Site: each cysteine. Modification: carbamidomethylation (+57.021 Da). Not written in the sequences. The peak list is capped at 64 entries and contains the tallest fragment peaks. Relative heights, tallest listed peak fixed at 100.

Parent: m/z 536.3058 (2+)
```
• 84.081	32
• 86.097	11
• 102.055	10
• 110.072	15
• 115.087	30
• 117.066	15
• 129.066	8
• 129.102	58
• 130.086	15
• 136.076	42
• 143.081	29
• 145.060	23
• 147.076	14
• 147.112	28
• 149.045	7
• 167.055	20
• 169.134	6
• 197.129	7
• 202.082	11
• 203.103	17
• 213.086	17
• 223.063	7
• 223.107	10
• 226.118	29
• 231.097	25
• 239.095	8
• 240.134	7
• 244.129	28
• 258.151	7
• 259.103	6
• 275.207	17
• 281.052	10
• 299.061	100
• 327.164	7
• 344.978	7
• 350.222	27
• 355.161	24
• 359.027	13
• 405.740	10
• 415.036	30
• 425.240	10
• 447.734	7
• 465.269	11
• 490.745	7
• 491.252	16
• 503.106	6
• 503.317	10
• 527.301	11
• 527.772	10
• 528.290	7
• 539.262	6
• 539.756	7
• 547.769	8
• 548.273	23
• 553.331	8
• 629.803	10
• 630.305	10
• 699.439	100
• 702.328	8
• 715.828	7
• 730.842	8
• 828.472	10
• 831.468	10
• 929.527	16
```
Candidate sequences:
1. AATEPVVEKK [99%]
Calculated mass: 1070.5972 Da; Error: -0.1 ppm; Intensity explained: 46%; Taxon: Nasonia vitripennis; Neutral mass: 1070.597 Da; Stretches of unproven order: P5-V6, V7-E8
Ions assigned: Imm-K-NH3 (84.08), Imm-E (102.06), a2 (115.09), y1-H2O (129.10), y1-NH3 (130.09), b2 (143.08), y1 (147.11), b3-H2O (226.12), b3 (244.13), y2 (275.21), y6++ (350.22), b4-H2O (355.16), y7-H2O++ (405.74), EPVV internal (425.24), y8++ (465.27), y4 (503.32), precursor-H2O++ (527.30), PVVEK internal (553.33), y6 (699.44), y7 (828.47), y8 (929.53)

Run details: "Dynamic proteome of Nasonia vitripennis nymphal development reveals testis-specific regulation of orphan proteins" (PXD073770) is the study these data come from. The material is from Nasonia vitripennis. Proteins were cut into peptides with trypsin. The measurements were made on Q Exactive HF.